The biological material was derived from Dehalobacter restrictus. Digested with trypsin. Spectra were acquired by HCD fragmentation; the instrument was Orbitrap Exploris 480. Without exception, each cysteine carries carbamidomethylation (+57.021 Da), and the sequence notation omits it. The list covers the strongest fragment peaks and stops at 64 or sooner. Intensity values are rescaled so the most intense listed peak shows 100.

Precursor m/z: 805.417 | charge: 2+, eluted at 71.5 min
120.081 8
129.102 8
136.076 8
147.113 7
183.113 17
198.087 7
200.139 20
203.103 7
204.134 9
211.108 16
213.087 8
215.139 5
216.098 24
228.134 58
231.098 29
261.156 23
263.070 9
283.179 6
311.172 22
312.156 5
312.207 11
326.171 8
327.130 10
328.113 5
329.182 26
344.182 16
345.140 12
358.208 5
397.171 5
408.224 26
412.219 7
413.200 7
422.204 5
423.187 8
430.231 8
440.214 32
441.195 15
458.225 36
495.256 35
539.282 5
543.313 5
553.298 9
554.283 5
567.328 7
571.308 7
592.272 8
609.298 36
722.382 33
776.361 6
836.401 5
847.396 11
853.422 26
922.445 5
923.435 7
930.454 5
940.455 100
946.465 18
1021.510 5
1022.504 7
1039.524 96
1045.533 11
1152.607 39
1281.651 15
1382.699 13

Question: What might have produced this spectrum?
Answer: LNTEIVSMLNSFGGK - 99%

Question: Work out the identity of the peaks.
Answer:
  120.081 imm. F
  129.102 y1-H2O
  147.113 y1
  198.087 int. NT-H2O
  200.139 a2
  203.103 int. TE-CO
  204.134 y2
  211.108 b2-NH3
  213.087 int. TE-H2O
  216.098 int. NT
  228.134 b2
  231.098 int. TE
  261.156 y3
  311.172 b3-H2O
  312.156 b3-NH3
  326.171 int. TEI-H2O
  327.130 int. NTE-H2O
  329.182 b3
  344.182 int. TEI
  345.140 int. NTE
  408.224 y4
  430.231 a4
  440.214 b4-H2O
  441.195 b4-NH3
  458.225 b4
  495.256 y5
  543.313 a5
  553.298 b5-H2O
  554.283 b5-NH3
  571.308 b5
  592.272 y6-NH3
  609.298 y6
  722.382 y7
  836.401 y8-NH3
  853.422 y8
  922.445 y9-H2O
  923.435 y9-NH3
  940.455 y9
  1021.510 y10-H2O
  1022.504 y10-NH3
  1039.524 y10
  1152.607 y11
  1281.651 y12
  1382.699 y13

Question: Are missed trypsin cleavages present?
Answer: No, none.

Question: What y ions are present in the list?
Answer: y1, y2, y3, y4, y5, y6, y7, y8, y9, y10, y11, y12 and y13.